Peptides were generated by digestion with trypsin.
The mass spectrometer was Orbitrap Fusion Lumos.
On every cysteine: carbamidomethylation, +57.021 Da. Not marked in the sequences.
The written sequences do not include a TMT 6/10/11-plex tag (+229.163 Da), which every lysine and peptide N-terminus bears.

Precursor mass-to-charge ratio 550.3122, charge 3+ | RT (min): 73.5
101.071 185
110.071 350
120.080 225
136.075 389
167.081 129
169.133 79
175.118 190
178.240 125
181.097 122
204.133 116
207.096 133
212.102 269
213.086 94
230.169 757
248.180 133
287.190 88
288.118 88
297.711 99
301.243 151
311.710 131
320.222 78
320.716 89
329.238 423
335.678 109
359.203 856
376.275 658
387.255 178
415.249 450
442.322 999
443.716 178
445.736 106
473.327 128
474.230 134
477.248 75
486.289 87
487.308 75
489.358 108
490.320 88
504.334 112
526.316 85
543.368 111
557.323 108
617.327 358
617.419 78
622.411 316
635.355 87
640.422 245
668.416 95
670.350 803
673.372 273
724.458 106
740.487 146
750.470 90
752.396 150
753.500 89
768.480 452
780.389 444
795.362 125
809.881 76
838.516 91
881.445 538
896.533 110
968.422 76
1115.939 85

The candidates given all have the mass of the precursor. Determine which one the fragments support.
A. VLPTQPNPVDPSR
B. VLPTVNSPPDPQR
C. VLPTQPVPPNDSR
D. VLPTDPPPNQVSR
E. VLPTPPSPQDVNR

The peptide is VLPTQPNPVDPSR (A). Ion matches (b and y): 10 for A, 4 for B, 6 for C, 4 for D and 4 for E.

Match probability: 99%
Explained peaks: 175.118 [y1], 359.203 [y3], 474.230 [y4], 670.350 [y6], 335.678 [y6 2+], 881.445 [y8], 329.238 [b1], 442.322 [b2], 640.422 [b4], 768.480 [b5], 622.411 [b4-H2O], 750.470 [b5-H2O], 301.243 [a1], 740.487 [a5], 101.071 [imm(Q)], 230.169 [cleaved tag]